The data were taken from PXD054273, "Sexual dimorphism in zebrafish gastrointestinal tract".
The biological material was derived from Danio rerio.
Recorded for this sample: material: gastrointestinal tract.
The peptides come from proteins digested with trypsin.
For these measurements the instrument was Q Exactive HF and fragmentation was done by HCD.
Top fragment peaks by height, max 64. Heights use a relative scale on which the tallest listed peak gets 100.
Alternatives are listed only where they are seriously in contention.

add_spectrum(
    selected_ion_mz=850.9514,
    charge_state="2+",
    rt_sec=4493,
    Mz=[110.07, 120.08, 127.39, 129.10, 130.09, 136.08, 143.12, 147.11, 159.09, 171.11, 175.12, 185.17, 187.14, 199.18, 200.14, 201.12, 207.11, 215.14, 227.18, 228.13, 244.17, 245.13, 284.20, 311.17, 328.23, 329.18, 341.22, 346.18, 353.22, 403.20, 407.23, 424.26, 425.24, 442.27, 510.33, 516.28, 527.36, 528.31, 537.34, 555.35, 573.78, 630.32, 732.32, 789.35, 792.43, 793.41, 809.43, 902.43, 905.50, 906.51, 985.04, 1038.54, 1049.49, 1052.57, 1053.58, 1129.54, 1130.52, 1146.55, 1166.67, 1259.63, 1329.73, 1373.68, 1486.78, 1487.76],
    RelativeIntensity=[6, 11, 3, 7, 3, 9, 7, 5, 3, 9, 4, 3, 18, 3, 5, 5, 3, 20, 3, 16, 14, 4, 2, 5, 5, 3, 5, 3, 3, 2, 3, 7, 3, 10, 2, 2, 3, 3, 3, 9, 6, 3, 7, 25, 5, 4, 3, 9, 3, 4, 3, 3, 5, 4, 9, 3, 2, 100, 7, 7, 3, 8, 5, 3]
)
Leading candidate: TILNLPFIGPC(+57.02)WNR [firm]
Calculated mass: 1699.8868 Da; Cleavages seen: 9 of 13; Protein's organism: Danio rerio; Neutral mass: 1699.888 Da
Assigned peaks: 175.12 y1, 732.32 y5, 789.35 y6, 902.43 y7, 1049.49 y8, 1146.55 y9, 573.78 y9++, 1259.63 y10, 630.32 y10++, 1373.68 y11, 1486.78 y12, 215.14 b2, 328.23 b3, 442.27 b4, 555.35 b5, 1129.54 y9-NH3, 424.26 b4-H2O, 425.24 b4-NH3, 537.34 b5-H2O, 187.14 a2, 527.36 a5, 143.12 internal IG-CO, 171.11 internal IG, 199.18 internal IL-CO, 200.14 internal LN-CO, 227.18 internal IL, 228.13 internal LN, 245.13 internal PF, 341.22 internal ILN, 120.08 Imm-F, 159.09 Imm-W